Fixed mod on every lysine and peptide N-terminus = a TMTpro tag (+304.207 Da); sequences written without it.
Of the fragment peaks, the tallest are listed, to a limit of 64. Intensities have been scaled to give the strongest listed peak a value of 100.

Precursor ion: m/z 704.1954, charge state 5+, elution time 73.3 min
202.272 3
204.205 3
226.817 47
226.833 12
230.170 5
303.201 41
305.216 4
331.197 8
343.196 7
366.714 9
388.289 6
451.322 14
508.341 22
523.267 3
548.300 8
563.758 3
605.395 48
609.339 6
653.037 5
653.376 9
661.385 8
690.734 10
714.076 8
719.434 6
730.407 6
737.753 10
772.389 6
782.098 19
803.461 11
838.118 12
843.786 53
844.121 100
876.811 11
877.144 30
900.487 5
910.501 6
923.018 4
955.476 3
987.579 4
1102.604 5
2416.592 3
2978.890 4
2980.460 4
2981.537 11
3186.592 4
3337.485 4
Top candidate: DQLAAIADGHKDILSADADVVANPGK (confidence 99%)
Modified residues: only the fixed ones | Theoretical neutral mass: 3515.9405 Da | Precursor error: +0.0 ppm | Explained intensity: 64% | Bond coverage: 13 of 25 | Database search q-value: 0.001 | Source protein: Aconitate hydratase A (leuC, Q6MJJ3) | Protein's organism: Bdellovibrio bacteriovorus | Residues whose order the peaks leave open: D1-Q2, I6-A7, G9-I13, S15-D19, V21-A22
Peak assignments: 303.20 y3^2, 305.22 whole tag, 451.32 y1, 508.34 y2, 548.30 b2, 605.40 y3, 653.04 b13^3, 653.38 b13^3+i, 661.39 b3, 690.73 b14^3, 719.43 y4, 803.46 b5, 843.79 b19^3, 844.12 y19^3, 876.81 b20^3, 877.14 b20^3+i, 987.58 b7, 1102.60 b8

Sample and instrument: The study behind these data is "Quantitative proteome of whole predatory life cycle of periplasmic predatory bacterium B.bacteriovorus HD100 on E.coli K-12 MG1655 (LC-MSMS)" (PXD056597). The sample analysed here came from Bdellovibrio bacteriovorus HD100. The sample: strain: HD100 and K-12 MG1655; material: cell pellet; genotype: wild type; medium: Ca/HEPES buffer. Digested with trypsin. These spectra were measured on Orbitrap Fusion Lumos.